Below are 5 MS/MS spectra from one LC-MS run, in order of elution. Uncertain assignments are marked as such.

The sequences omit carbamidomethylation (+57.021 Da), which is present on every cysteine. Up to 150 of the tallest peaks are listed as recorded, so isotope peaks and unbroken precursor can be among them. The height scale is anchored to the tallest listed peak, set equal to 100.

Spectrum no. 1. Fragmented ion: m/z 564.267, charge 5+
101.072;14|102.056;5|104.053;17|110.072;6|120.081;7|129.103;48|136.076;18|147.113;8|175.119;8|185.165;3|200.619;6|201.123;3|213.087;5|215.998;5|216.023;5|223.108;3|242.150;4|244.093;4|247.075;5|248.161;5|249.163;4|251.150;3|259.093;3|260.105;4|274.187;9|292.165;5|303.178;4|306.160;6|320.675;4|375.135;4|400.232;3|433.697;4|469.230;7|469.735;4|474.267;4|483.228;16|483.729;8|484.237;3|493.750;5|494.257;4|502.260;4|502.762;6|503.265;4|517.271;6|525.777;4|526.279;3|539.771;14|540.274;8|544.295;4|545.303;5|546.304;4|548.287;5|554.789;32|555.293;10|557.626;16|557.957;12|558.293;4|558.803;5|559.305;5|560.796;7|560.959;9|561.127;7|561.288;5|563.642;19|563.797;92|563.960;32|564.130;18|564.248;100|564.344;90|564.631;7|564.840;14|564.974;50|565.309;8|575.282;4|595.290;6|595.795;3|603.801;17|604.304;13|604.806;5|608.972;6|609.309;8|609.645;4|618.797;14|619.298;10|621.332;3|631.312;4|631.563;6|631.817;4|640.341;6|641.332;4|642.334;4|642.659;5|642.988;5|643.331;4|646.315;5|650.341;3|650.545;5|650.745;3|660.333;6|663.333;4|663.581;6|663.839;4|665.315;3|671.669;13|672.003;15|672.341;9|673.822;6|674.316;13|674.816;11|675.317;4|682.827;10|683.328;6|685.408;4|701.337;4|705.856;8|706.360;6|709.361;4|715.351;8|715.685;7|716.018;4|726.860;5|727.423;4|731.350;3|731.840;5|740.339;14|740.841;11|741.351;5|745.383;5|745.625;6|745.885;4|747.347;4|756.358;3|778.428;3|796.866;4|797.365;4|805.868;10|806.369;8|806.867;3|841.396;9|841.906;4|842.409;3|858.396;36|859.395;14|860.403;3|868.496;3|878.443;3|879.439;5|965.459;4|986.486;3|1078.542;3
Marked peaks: [(175.119, "y1"), (274.187, "y2"), (517.271, "y4"), (646.315, "y5"), (858.396, "y7"), (986.486, "y8"), (493.750, "y8^2"), (575.282, "y9^2"), (618.797, "y10^2"), (682.827, "y11^2"), (740.339, "y12^2"), (805.868, "y13^2"), (129.103, "b2^2"), (433.697, "b7^2"), (965.459, "b8"), (483.228, "b8^2"), (1078.542, "b9"), (539.771, "b9^2"), (603.801, "b10^2"), (673.822, "y11-18^2"), (674.316, "y11-17^2"), (595.290, "b10-17^2"), (213.087, "int. PD"), (242.150, "int. LQ"), (244.093, "int. DQ"), (247.075, "int. MD"), (260.105, "int. CV"), (292.165, "int. YK"), (375.135, "int. QMD"), (101.072, "imm. Q"), (102.056, "imm. E"), (104.053, "imm. M"), (136.076, "imm. Y"), (483.729, "b8^2 isotope"), (540.274, "b9^2 isotope"), (595.795, "b10-17^2 isotope"), (604.304, "b10^2 isotope"), (604.806, "b10^2 2nd isotope"), (619.298, "y10^2 isotope"), (674.816, "y11-17^2 isotope"), (675.317, "y11-17^2 2nd isotope"), (683.328, "y11^2 isotope"), (740.841, "y12^2 isotope"), (806.369, "y13^2 isotope"), (806.867, "y13^2 2nd isotope"), (859.395, "y7 isotope"), (860.403, "y7 2nd isotope")]
Peptide candidates:
#1 KKN[Deamidated]GNYCVLQMDQSYKPDENEVR selected as M+1 - 75%
#2 KKNGN[Deamidated]YCVLQMDQSYKPDENEVR selected as M+1 - 15%
Source protein: Bifunctional purine biosynthesis protein ATIC (Atic, Q9CWJ9); Species: Mus musculus; Neutral mass: 2816.299 Da (M+1 peak)

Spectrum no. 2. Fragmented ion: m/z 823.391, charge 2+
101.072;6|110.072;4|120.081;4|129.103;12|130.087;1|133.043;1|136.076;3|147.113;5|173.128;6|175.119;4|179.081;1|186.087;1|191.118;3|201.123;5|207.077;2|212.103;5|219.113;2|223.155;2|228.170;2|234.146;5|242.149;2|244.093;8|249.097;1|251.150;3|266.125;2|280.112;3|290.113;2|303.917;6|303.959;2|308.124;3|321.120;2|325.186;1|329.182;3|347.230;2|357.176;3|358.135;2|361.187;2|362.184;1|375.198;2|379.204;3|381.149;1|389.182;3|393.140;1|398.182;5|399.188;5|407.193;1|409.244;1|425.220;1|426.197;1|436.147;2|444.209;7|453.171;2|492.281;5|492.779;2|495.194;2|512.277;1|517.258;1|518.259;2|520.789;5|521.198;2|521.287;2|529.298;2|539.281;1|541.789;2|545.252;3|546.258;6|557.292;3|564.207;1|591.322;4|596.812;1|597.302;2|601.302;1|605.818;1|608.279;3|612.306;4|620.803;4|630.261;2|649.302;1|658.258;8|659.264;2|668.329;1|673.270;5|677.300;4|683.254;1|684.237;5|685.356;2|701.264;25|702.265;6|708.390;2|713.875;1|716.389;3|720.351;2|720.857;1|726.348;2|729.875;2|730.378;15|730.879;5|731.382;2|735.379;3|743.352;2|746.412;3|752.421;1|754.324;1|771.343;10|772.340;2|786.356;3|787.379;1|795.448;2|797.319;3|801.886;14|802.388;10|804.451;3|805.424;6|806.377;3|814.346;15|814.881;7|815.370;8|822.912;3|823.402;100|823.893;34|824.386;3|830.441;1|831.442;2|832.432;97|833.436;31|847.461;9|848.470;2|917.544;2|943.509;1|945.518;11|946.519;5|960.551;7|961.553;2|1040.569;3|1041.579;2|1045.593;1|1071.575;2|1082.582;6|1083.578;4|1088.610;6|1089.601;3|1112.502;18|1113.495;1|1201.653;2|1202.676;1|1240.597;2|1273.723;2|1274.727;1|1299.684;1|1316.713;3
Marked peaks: [(175.119, "y1"), (591.322, "y5"), (735.379, "y7"), (832.432, "y8"), (945.518, "y9"), (1082.582, "y10"), (541.789, "y10^2"), (605.818, "y11^2"), (720.351, "y13^2"), (207.077, "b1"), (321.120, "b2"), (436.147, "b3"), (564.207, "b4"), (701.264, "b5"), (814.346, "b6"), (596.812, "y11-18^2"), (597.302, "y11-17^2"), (683.254, "b5-18"), (684.237, "b5-17"), (797.319, "b6-17"), (179.081, "a1"), (673.270, "a5"), (786.356, "a6"), (814.881, "precursor-17^2"), (358.135, "int. NDQ"), (381.149, "int. DQH"), (389.182, "int. GSPF"), (495.194, "int. NDQH"), (101.072, "imm. Q"), (110.072, "imm. H"), (120.081, "imm. F"), (136.076, "imm. Y"), (702.265, "b5 isotope"), (720.857, "y13^2 isotope"), (833.436, "y8 isotope"), (946.519, "y9 isotope"), (1083.578, "y10 isotope")]
Peptide candidates:
#1 [Carbamyl]-YNDQHIPGSPFTAR - 90%
Source protein: Filamin-A (Flna, Q8BTM8); Species: Mus musculus; Neutral mass: 1644.767 Da

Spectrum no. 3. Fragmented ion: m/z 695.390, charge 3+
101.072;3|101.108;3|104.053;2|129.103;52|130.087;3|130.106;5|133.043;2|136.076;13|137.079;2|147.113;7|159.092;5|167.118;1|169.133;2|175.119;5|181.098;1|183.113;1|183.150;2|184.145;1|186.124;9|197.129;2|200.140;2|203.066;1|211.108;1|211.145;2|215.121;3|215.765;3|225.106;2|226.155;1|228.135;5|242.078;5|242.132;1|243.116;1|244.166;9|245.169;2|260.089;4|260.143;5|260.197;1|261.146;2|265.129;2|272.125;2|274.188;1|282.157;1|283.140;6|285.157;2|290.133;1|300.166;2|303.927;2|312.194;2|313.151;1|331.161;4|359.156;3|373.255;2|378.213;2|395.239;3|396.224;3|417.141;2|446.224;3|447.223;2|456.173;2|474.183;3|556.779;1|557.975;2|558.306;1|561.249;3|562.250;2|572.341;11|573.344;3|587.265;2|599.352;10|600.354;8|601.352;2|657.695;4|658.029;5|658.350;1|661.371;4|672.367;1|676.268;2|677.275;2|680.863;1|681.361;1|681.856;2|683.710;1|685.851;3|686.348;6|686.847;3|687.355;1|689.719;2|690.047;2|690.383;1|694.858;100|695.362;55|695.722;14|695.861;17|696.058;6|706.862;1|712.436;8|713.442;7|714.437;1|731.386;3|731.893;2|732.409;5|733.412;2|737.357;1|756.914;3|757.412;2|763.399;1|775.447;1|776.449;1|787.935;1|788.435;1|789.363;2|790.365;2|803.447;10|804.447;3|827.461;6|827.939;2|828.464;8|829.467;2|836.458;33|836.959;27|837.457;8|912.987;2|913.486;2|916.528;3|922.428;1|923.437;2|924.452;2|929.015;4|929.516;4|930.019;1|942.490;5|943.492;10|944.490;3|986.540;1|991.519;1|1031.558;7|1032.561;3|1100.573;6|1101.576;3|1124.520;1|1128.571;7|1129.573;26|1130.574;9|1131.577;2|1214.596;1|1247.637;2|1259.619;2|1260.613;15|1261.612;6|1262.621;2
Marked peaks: [(147.113, "y1"), (260.197, "y2"), (572.341, "y5"), (1100.573, "y9"), (1247.637, "y10"), (680.863, "y11^2"), (731.386, "y12^2"), (787.935, "y13^2"), (836.458, "y14^2"), (929.015, "y16^2"), (657.695, "y17^3"), (228.135, "b2"), (285.157, "b3"), (312.194, "b6^2"), (756.914, "b13^2"), (912.987, "b16^2"), (129.103, "y1-18"), (130.087, "y1-17"), (827.461, "y14-18^2"), (827.939, "y14-17^2"), (211.108, "b2-17"), (395.239, "b4-18"), (396.224, "b4-17"), (200.140, "a2"), (689.719, "precursor-17^3"), (300.166, "int. NGK"), (313.151, "int. PTN"), (101.072, "imm. Q"), (101.108, "imm. K"), (130.106, "y1-18 isotope"), (573.344, "y5 isotope"), (658.029, "y17^3 isotope"), (681.361, "y11^2 isotope"), (681.856, "y11^2 2nd isotope"), (690.047, "precursor-17^3 isotope"), (690.383, "precursor-17^3 2nd isotope"), (731.893, "y12^2 isotope"), (757.412, "b13^2 isotope"), (788.435, "y13^2 isotope"), (836.959, "y14^2 isotope"), (837.457, "y14^2 2nd isotope"), (913.486, "b16^2 isotope"), (929.516, "y16^2 isotope"), (930.019, "y16^2 2nd isotope"), (1101.576, "y9 isotope")]
Peptide candidates:
#1 INGKPITIFQERDPTNIK - 99%
Neutral mass: 2083.148 Da

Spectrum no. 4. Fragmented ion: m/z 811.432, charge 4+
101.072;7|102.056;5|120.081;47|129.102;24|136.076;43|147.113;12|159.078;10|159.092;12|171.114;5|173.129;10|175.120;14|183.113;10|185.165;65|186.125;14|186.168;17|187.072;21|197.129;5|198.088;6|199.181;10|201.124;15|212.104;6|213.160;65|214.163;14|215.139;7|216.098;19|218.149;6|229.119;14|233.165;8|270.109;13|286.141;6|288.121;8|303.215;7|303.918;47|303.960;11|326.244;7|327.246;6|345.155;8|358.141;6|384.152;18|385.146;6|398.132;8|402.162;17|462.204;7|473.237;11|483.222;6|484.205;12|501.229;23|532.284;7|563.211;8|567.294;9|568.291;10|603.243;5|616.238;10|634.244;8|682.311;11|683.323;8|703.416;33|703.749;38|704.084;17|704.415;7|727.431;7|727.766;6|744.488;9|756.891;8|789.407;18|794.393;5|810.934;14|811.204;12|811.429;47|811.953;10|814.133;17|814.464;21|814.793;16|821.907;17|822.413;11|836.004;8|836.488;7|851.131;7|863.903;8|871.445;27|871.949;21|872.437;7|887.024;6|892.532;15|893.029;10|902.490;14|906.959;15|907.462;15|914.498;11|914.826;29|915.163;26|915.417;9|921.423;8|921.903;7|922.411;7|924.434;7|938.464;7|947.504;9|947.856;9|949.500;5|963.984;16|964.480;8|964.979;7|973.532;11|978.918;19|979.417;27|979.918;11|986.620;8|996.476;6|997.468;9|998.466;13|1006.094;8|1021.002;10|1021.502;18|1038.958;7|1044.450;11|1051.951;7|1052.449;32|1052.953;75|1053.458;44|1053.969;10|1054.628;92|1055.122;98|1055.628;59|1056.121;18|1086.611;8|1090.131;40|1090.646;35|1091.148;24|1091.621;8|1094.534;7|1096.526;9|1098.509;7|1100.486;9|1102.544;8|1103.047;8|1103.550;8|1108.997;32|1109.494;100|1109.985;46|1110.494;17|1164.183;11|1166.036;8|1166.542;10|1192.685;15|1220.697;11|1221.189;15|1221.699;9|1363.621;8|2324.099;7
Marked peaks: [(147.113, "y1"), (218.149, "y2"), (986.620, "y9"), (892.532, "y16^2"), (1006.094, "y18^2"), (1054.628, "y19^2"), (703.416, "y19^3"), (1090.131, "y20^2"), (1220.697, "y23^2"), (814.133, "y23^3"), (914.498, "y26^3"), (187.072, "b2"), (288.121, "b3"), (402.162, "b4"), (501.229, "b5"), (129.102, "y1-18"), (201.124, "y2-17"), (270.109, "b3-18"), (384.152, "b4-18"), (483.222, "b5-18"), (484.205, "b5-17"), (159.078, "a2"), (473.237, "a5"), (102.056, "imm. E"), (120.081, "imm. F"), (703.749, "y19^3 isotope"), (704.084, "y19^3 2nd isotope"), (704.415, "y19^3 3rd isotope"), (814.464, "y23^3 isotope"), (814.793, "y23^3 2nd isotope"), (893.029, "y16^2 isotope"), (914.826, "y26^3 isotope"), (915.163, "y26^3 2nd isotope"), (1055.122, "y19^2 isotope"), (1055.628, "y19^2 2nd isotope"), (1056.121, "y19^2 3rd isotope"), (1221.189, "y23^2 isotope"), (1221.699, "y23^2 2nd isotope")]
Peptide candidates:
#1 DATNVGDEGGFAPNILENKEALELLKTAIAK selected as M+1 - 90%
Source protein: Alpha-enolase (Eno1, P17182); Species: Mus musculus; Neutral mass: 3241.699 Da (M+1 peak)

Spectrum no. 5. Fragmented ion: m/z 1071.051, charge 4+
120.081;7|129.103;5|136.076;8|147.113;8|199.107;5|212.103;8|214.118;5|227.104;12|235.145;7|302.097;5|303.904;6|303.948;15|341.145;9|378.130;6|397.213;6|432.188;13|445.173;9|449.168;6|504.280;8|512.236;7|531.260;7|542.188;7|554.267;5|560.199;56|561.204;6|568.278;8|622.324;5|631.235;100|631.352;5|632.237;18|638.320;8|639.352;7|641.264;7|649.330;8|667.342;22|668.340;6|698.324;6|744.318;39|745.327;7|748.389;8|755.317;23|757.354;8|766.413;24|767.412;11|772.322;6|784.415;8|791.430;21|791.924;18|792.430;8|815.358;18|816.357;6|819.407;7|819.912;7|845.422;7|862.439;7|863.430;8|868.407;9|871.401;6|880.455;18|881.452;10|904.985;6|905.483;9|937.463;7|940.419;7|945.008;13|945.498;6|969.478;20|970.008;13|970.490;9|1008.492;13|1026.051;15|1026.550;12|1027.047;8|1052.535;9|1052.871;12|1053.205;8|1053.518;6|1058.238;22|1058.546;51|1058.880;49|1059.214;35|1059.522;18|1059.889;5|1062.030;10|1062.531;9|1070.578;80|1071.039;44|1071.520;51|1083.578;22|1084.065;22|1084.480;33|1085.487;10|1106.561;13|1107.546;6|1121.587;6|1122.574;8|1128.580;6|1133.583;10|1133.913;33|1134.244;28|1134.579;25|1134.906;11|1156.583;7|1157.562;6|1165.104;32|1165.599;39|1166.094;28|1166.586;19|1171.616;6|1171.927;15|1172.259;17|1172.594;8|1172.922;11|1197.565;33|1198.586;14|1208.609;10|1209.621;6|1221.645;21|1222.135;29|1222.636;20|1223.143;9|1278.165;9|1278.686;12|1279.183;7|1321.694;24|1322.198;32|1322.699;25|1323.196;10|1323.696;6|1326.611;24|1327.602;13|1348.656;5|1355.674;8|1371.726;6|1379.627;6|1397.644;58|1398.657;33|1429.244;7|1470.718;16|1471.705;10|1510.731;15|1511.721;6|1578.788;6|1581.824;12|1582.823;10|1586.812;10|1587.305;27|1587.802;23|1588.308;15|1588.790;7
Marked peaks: [(147.113, "y1"), (784.415, "y7"), (1083.578, "y10"), (1581.824, "y15"), (791.430, "y15^2"), (904.985, "y17^2"), (1026.051, "y19^2"), (1165.104, "y21^2"), (1221.645, "y22^2"), (1278.165, "y23^2"), (1321.694, "y24^2"), (1587.305, "y29^2"), (1058.546, "y29^3"), (1133.913, "y31^3"), (1171.927, "y32^3"), (554.267, "b5"), (667.342, "b6"), (766.413, "b7"), (880.455, "b8"), (1106.561, "b10"), (129.103, "y1-18"), (1156.583, "y21-17^2"), (1578.788, "y29-17^2"), (649.330, "b6-18"), (748.389, "b7-18"), (862.439, "b8-18"), (863.430, "b8-17"), (235.145, "a2"), (639.352, "a6"), (341.145, "int. NPE"), (120.081, "imm. F"), (136.076, "imm. Y"), (668.340, "b6 isotope"), (767.412, "b7 isotope"), (881.452, "b8 isotope"), (905.483, "y17^2 isotope"), (1026.550, "y19^2 isotope"), (1027.047, "y19^2 2nd isotope"), (1058.880, "y29^3 isotope"), (1059.214, "y29^3 2nd isotope"), (1134.244, "y31^3 isotope"), (1134.579, "y31^3 2nd isotope"), (1134.906, "y31^3 3rd isotope"), (1165.599, "y21^2 isotope"), (1166.094, "y21^2 2nd isotope"), (1166.586, "y21^2 3rd isotope"), (1172.259, "y32^3 isotope"), (1172.594, "y32^3 2nd isotope"), (1172.922, "y32^3 3rd isotope"), (1322.198, "y24^2 isotope"), (1322.699, "y24^2 2nd isotope"), (1323.196, "y24^2 3rd isotope"), (1582.823, "y15 isotope"), (1587.802, "y29^2 isotope"), (1588.308, "y29^2 2nd isotope")]
Peptide candidates:
#1 VYGSFLVNPEPGYN[Deamidated]VSLLYDLENLPASKDSIVHQAGMLK selected as M+2 - 55%
#2 VYGSFLVNPEPGYNVSLLYDLENLPASKDSIVHQAGMLK selected as M+3 - 30%
The extra dalton could be deamidation or an isotope peak.
Source protein: Actin-related protein 2/3 complex subunit 2 (Arpc2, Q9CVB6); Species: Mus musculus; Neutral mass: 4280.175 Da (M+2 peak)

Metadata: Organism(s): Mus musculus. Peptides were produced with trypsin as the protease. Instrument: Q Exactive HF-X, HCD.